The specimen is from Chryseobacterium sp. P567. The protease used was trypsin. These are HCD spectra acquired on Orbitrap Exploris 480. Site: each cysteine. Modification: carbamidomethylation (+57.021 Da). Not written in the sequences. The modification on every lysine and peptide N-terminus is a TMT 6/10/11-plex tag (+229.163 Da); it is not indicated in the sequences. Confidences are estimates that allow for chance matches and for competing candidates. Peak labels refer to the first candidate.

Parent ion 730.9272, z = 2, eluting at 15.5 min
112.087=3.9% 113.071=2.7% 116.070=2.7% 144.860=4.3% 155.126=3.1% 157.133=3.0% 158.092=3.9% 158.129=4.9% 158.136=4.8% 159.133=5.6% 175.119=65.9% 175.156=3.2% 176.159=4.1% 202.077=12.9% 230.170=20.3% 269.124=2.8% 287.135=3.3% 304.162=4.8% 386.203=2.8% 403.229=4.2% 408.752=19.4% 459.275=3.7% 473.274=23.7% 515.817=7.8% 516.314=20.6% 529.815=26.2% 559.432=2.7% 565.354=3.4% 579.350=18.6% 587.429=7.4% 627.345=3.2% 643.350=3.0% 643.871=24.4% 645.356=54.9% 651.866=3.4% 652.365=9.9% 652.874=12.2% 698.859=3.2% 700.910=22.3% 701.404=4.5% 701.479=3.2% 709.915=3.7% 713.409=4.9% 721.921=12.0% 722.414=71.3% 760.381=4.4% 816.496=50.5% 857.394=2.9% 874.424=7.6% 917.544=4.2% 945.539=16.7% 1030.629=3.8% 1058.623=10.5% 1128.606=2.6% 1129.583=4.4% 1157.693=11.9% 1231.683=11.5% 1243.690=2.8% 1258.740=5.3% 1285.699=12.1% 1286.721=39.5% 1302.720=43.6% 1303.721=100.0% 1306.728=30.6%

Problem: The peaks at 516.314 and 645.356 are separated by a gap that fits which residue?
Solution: Peak-to-peak difference 129.042; matches glutamate (E), residue mass 129.043.

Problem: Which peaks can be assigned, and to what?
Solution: immonium R-NH3 = 112.087 | y_1-NH3 = 158.092 | y_1 = 175.119 | cleaved tag = 230.170 | y_2-NH3 = 287.135 | y_2 = 304.162 | y_3-NH3 = 386.203 | y_3 = 403.229 | b_4^2 = 473.274 | y_4 = 516.314 | b_5^2 = 529.815 | a_1 = 559.432 | b_6^2 = 579.350 | b_1 = 587.429 | y_5-H2O = 627.345 | b_7^2 = 643.871 | y_5 = 645.356 | p-H2O^2 = 721.921 | p-NH3^2 = 722.414 | y_6 = 760.381 | b_3 = 816.496 | y_7-NH3 = 857.394 | y_7 = 874.424 | a_4 = 917.544 | b_4 = 945.539 | a_5 = 1030.629 | b_5 = 1058.623 | b_6 = 1157.693

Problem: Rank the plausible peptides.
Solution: KNDEIVER, very high, 99%

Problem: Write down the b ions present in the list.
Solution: b1, b3, b4, b5, b6 and b7.